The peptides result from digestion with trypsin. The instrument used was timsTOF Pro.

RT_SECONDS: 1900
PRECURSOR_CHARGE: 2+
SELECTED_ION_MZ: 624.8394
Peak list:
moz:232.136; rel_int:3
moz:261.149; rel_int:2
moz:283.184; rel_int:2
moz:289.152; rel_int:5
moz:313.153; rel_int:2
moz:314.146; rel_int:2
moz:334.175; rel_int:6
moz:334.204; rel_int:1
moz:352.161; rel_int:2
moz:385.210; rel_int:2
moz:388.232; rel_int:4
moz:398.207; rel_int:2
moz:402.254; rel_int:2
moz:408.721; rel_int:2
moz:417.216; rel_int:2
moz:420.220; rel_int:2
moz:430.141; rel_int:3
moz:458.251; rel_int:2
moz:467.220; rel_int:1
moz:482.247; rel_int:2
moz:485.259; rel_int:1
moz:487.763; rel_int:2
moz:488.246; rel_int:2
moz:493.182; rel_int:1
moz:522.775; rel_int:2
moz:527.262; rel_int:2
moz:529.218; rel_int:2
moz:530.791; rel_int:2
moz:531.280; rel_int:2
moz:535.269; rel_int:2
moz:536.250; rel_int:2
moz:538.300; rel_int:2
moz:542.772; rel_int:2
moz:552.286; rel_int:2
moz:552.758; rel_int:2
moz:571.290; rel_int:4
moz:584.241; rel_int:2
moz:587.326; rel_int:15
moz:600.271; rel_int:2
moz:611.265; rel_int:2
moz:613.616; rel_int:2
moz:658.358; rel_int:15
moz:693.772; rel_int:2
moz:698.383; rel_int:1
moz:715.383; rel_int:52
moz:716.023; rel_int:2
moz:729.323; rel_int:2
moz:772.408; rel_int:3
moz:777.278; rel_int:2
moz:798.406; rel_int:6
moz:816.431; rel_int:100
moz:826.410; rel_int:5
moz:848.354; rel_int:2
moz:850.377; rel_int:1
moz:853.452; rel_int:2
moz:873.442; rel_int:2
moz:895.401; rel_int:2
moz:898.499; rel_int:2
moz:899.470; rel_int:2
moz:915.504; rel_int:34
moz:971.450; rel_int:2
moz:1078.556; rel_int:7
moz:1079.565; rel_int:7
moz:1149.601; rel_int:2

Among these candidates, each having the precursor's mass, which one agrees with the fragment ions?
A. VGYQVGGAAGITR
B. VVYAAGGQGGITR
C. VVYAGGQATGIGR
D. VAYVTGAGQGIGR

D fits best. b and y ions matched: 1 for A, 3 for B, 5 for C and 12 for D.

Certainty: 0.99
Annotation: 232.136 (y2); 314.146 (internal GAGQ); 334.175 (b3); 402.254 (y4); 408.721 (y9^2+); 458.251 (y10^2+); 531.280 (y11-17^2+); 587.326 (y6); 658.358 (y7); 715.383 (y8); 816.431 (y9); 915.504 (y10); 1078.556 (y11); 1079.565 (y11 isotope); 1149.601 (y12)